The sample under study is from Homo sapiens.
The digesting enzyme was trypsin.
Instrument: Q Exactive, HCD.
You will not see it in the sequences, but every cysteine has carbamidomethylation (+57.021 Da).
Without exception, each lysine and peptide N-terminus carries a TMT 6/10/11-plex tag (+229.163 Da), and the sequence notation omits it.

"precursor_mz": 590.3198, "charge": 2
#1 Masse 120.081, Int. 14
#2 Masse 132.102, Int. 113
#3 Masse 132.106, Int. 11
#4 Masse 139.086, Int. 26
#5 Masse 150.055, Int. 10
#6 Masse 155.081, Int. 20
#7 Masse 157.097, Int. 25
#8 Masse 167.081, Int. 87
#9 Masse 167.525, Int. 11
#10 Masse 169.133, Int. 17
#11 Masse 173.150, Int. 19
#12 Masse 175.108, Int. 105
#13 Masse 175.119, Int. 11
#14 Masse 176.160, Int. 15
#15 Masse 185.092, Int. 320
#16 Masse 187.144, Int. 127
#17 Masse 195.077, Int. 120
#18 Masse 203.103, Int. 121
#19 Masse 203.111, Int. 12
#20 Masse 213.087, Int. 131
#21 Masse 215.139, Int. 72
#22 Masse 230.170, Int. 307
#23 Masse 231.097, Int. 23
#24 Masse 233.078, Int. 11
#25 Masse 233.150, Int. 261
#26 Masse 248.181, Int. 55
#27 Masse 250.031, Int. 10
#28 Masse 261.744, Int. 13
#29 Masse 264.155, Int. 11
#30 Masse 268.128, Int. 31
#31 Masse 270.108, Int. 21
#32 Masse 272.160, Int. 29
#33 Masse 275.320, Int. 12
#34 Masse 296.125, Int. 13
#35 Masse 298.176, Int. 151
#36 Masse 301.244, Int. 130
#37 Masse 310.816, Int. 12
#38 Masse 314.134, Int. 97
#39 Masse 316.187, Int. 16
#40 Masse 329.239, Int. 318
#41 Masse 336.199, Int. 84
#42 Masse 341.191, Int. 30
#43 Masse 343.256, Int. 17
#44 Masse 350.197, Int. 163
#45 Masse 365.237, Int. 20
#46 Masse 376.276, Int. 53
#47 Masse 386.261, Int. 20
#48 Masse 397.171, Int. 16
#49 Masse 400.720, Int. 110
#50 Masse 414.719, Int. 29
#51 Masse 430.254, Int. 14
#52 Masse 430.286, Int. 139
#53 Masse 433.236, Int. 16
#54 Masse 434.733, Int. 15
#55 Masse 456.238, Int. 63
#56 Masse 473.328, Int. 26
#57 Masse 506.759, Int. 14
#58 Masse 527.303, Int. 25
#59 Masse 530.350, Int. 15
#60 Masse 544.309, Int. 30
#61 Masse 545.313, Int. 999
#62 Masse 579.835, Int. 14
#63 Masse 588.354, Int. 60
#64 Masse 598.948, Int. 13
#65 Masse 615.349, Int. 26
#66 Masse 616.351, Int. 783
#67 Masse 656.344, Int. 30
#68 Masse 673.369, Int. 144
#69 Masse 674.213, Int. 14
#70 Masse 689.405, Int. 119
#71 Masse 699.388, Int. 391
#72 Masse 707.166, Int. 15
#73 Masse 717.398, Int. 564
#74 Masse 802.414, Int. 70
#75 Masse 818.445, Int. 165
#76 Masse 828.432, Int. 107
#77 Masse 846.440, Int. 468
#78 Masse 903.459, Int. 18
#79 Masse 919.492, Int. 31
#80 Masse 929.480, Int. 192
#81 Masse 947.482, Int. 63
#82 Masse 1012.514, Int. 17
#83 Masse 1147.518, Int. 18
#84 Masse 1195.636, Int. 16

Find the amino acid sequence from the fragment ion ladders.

The 2+ precursor ion, m/z 590.3198, has neutral mass 1178.625 Da.

The b ladder begins at 1.007 (a proton) and is read from the N-terminus:
b1 329.239: +328.232 = V with the terminal +229.16
b2 430.286: +101.047 = T
b3 545.313: +115.027 = D
b4 616.351: +71.038 = A
b5 717.398: +101.047 = T
b6 846.440: +129.042 = E
b7 947.482: +101.042 = T
Step from the final b ion to the whole peptide (MH+ - H2O): 214.14 = a gap, perhaps L/I + T

Sequence with mass gaps: VTDATET[214.14 Da].

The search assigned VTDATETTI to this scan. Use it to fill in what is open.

TI weighs 214.132, for the gap of 214.14.
Calculated mass 1178.623 Da; observed 1178.625 Da.

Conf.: firm
Annotated peaks:
m/z 132.10: y1
m/z 175.11: internal TT-CO
m/z 185.09: internal TT-H2O
m/z 203.10: internal TT
m/z 213.09: internal TE-H2O
m/z 215.14: y2-H2O
m/z 230.17: cleaved tag
m/z 231.10: internal TE
m/z 233.15: y2
m/z 301.24: a1
m/z 316.19: y3-H2O
m/z 329.24: b1
m/z 430.29: b2
m/z 527.30: b3-H2O
m/z 545.31: b3
m/z 588.35: a4
m/z 616.35: b4
m/z 689.41: a5
m/z 699.39: b5-H2O
m/z 717.40: b5
m/z 818.45: a6
m/z 828.43: b6-H2O
m/z 846.44: b6
m/z 919.49: a7
m/z 929.48: b7-H2O
m/z 947.48: b7